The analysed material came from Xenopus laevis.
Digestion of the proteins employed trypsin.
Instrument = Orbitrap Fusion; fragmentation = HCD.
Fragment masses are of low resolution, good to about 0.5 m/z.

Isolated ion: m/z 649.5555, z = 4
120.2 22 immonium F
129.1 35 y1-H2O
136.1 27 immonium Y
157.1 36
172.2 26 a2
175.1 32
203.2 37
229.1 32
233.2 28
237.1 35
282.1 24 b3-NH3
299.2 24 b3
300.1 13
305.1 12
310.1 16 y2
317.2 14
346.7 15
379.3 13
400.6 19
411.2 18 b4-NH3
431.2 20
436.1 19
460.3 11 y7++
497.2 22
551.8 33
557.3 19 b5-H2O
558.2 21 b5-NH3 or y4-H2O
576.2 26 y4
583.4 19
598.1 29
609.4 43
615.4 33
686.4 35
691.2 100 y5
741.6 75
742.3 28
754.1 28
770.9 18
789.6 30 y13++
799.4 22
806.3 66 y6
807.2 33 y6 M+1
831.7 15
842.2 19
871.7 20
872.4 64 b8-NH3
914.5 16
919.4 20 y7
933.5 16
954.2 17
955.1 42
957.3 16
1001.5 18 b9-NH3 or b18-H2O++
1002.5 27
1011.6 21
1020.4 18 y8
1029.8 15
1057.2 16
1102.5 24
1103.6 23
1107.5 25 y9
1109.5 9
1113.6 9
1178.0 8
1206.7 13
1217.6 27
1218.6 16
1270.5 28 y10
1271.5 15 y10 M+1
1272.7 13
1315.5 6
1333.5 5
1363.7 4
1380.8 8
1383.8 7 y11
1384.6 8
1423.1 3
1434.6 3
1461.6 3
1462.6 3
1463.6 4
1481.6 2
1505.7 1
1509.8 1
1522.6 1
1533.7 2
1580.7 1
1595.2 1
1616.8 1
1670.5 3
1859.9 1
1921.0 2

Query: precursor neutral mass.
Taking the proton mass 1.00728 off the m/z and then multiplying by 4 gives 2594.193 Da.

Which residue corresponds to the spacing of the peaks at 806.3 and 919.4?
The match is leucine or isoleucine (L/I): gap 113.1, residue mass 113.1.

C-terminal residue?
Residue: lysine (K).

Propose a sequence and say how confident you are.
QAVEFLSNEGHIYSTIDDEHYK 99%

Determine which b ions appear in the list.
b3.

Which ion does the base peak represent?
The ion y5 accounts for m/z 691.2: the last 5 residues (DEHYK), charge 1+.